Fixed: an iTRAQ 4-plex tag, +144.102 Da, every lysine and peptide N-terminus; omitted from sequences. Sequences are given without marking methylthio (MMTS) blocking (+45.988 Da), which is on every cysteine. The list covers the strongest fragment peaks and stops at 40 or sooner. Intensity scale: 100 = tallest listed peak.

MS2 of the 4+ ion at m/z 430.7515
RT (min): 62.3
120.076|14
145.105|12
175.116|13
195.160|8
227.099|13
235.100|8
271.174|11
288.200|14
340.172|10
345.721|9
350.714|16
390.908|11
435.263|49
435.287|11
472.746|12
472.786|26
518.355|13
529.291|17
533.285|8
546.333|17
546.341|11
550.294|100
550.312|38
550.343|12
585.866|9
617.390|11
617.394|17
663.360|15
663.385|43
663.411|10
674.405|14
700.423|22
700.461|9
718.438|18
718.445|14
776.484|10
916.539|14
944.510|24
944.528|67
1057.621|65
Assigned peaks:
175.116,y1
271.174,y2-NH3
288.200,y2
350.714,b4-H2O 2+
518.355,a2
546.341,b2
550.294,y4
617.390,b3
663.385,y5
700.423,b4-H2O
718.438,b4
916.539,a6
944.528,b6
1057.621,b7
Peptide: KEATPELLDFIR
Confidence in the match: 0.99
Next best: -
Formula: C73[13C]6H130N18[15N]2O22 | Precursor mass error: -2.4 ppm | Backbone bonds with an ion: 8 of 11 | Measured neutral mass: 1718.977 Da

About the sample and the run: Taxonomy: Arabidopsis thaliana. The protease used was trypsin. Source instrument: TripleTOF 5600.